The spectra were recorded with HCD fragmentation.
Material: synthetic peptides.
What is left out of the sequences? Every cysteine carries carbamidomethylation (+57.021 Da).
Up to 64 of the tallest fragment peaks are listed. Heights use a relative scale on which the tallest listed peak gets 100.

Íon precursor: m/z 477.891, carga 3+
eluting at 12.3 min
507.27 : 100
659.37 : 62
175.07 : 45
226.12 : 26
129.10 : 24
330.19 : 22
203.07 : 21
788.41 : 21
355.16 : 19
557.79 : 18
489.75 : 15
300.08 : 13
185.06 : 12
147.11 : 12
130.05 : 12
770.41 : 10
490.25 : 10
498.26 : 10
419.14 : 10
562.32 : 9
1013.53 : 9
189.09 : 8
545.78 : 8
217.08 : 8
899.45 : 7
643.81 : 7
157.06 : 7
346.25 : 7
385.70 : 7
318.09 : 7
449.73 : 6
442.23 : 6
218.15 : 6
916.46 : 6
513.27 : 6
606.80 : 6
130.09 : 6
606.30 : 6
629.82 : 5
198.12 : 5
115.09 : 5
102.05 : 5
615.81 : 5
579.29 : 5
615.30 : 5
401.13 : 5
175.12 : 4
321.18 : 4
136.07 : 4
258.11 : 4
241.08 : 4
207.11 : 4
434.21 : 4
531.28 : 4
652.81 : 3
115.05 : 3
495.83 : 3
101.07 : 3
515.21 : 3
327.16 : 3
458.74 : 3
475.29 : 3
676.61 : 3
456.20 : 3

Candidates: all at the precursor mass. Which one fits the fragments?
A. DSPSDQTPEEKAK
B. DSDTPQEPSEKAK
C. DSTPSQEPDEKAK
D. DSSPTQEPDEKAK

Option B. The matched b and y ions number 6 for A, 17 for B, 6 for C and 6 for D.

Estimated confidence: very strong, 99%
Matched peaks:
101.07	immonium Q
102.05	immonium E
129.10	y1-H2O
130.09	y1-NH3
147.11	y1
175.07	a2
185.06	b2-H2O
189.09	DT-CO internal
198.12	PQ-CO internal
203.07	b2
217.08	DT internal
218.15	y2
226.12	PQ internal
258.11	QE internal
300.08	b3-H2O
318.09	b3
321.18	y6-H2O++
327.16	TPQ internal
330.19	y6++
346.25	y3
355.16	PQE internal
385.70	y7-H2O++
401.13	b4-H2O
419.14	b4
442.23	PSEK internal
449.73	y8-H2O++
458.74	y8++
475.29	y4
498.26	y9-H2O++
507.27	y9++
513.27	PSEKA internal
557.79	y10++
562.32	y5
606.30	y11-H2O++
606.80	y11-H2O++ isotope
615.30	y11++
615.81	y11++ isotope
659.37	y6
770.41	y7-H2O
788.41	y7
899.45	y8-NH3
916.46	y8
1013.53	y9